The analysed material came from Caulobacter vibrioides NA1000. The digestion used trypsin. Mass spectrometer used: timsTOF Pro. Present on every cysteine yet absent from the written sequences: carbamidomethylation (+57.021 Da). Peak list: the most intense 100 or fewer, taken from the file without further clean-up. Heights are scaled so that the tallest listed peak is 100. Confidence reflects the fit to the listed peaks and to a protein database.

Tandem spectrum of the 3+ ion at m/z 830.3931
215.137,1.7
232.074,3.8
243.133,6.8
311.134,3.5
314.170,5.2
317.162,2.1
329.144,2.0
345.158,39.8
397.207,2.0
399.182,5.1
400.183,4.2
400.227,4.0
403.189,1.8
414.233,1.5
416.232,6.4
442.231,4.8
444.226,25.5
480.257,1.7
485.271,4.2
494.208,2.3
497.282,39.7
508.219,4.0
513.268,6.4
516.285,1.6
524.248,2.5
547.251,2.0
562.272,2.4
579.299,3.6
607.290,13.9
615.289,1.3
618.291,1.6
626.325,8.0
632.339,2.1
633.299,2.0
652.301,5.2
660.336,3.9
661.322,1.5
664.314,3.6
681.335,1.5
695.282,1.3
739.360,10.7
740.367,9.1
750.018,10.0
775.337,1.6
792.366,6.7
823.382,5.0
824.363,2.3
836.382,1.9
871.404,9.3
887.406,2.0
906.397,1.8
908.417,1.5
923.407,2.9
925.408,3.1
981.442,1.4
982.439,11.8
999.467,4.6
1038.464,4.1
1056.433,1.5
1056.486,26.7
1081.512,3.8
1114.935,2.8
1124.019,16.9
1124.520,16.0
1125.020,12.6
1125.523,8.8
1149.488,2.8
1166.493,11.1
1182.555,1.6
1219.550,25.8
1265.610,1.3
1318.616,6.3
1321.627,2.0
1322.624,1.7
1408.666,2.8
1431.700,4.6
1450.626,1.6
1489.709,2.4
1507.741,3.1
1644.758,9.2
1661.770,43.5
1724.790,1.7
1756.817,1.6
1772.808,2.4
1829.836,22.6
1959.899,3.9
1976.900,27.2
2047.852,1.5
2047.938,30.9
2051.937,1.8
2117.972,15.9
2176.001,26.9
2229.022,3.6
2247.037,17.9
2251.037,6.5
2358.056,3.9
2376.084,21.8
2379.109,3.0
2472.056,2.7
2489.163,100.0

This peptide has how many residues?
24 residues in total.

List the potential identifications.
* IEAGAAFGTGHHGTTVGCLQAYDR: 99%

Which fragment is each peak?
215.137 = a2, 243.133 = b2, 314.170 = b3, 329.144 = internal EAGA, 414.233 = a5, 442.231 = b5, 485.271 = a6, 513.268 = b6, 524.248 = y4, 632.339 = a7, 633.299 = y11-H2O(2+), 652.301 = y5, 660.336 = b7, 836.382 = y15(2+), 925.408 = y7, 982.439 = y8, 1081.512 = y9, 1124.019 = y22(2+), 1124.520 = y22(2+) 13C, 1125.020 = y22(2+) 13C2, 1125.523 = y22(2+) 13C3, 1182.555 = y10, 1265.610 = y11-H2O, 1408.666 = b15, 1489.709 = b16-H2O, 1507.741 = b16, 1724.790 = b18, 1772.808 = y16, 1829.836 = y17, 1959.899 = y18-NH3, 1976.900 = y18, 2047.938 = y19, 2176.001 = y21, 2229.022 = y22-H2O, 2247.037 = y22, 2358.056 = y23-H2O, 2376.084 = y23, 2489.163 = p

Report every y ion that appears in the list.
y4, y5, y7, y8, y9, y10, y15, y16, y17, y18, y19, y21, y22 and y23.

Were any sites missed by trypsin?
No missed sites.

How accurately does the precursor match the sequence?
The computed m/z is 830.3924; the error is therefore +0.8 ppm.

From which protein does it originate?
Ribosomal protein L11 methyltransferase (prmA, Q9A838), residues 120 to 143.